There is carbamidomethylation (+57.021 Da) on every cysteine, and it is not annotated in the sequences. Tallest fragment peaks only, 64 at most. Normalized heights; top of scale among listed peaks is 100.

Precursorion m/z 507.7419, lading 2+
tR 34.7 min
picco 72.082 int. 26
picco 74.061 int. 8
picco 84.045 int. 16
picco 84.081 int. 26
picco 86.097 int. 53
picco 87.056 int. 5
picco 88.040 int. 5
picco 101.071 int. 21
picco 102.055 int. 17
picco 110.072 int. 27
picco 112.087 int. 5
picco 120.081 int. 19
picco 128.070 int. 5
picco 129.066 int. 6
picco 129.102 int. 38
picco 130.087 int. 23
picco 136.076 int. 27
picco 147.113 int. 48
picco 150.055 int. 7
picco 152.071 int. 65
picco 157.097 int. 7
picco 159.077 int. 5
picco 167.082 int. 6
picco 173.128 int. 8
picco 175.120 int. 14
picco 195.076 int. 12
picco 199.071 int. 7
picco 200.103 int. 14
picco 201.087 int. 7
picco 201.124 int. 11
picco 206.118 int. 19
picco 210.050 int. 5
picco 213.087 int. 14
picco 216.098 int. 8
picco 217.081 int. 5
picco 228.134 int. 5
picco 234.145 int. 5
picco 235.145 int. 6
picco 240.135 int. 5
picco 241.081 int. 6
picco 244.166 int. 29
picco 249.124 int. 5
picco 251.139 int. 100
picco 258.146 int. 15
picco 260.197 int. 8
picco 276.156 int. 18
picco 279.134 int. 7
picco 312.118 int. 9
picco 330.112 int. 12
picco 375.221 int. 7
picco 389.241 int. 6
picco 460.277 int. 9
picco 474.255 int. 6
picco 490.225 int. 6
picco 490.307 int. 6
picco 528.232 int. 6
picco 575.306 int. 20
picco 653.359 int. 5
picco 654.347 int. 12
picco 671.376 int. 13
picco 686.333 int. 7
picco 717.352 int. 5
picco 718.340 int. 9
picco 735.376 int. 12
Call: (pyro)-QEAQAEVEK, probability 0.99
Elemental formula: C42H67N11O18
Theoretical neutral mass: 1013.4666 Da
Precursor error: +2.7 ppm
Bonds covered: 6 of 8
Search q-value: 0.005
Protein: Probable V-type proton ATPase subunit G (vha-10, P91303)
Organism: Caenorhabditis elegans
Measured neutral mass: 1013.469 Da
Residues whose order the peaks leave open: Q1-E2, A5-E6
Identified fragments: 147.113 y1, 276.156 y2, 375.221 y3, 575.306 y5, 241.081 b2, 312.118 b3, 129.102 y1-H2O, 130.087 y1-NH3, 258.146 y2-H2O, 686.333 y6-NH3, 84.045 a1, 213.087 a2, 72.082 V immonium, 84.081 K-NH3 immonium, 101.071 Q immonium, 102.055 E immonium

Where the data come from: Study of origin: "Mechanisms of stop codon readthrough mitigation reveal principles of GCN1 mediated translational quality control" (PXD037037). Organisms in this study: Caenorhabditis elegans and Homo sapiens. Digestion was done with trypsin. Tandem mass spectra were obtained on Q Exactive HF by means of HCD fragmentation.